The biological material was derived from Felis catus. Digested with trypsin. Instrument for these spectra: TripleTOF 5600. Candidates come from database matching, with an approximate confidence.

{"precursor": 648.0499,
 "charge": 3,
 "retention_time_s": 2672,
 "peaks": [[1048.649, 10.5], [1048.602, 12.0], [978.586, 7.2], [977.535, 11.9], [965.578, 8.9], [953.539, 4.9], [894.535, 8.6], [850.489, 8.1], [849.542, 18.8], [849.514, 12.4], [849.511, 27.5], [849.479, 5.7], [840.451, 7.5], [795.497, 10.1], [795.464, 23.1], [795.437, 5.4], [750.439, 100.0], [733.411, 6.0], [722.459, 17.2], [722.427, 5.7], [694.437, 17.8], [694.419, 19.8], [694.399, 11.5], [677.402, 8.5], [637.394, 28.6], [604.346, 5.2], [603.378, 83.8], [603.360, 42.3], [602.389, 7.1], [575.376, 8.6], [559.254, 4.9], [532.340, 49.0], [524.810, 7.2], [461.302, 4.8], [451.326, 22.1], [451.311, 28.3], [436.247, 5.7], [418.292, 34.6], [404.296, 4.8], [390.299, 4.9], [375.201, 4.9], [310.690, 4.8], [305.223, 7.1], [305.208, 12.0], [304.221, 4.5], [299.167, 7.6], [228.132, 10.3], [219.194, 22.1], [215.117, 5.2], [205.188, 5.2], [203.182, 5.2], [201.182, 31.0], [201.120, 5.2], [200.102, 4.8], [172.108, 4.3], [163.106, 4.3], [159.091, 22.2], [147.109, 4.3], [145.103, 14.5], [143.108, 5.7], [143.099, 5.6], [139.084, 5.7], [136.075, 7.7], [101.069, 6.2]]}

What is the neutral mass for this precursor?
Take the m/z, subtract 1.00728, multiply what remains by 3, and you get 1941.128 Da.

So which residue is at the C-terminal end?
K, lysine.

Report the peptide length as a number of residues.
12 residues in total.

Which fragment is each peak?
y1 451.311
y2 637.394
y3 694.419
y4 795.464
y5 894.535
y6 965.578
b1 418.292
b2 532.340
b3 603.378
b4 750.439
b5 849.514
b7 1048.602
y2-NH3++ 310.690
y3-NH3 677.402
b4-NH3 733.411
a1 390.299
a3 575.376
int. QA-CO 172.108
int. QA 200.102
int. VQ 228.132
int. FVQ 375.201
imm W 159.091

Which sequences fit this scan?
{"[iTRAQ8plex]-INAFVQAVTGWK[iTRAQ8plex]": 0.99}

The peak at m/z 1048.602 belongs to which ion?
At m/z 1048.602 the ion is b7, which denotes the first 7 residues (INAFVQA), charge 1+.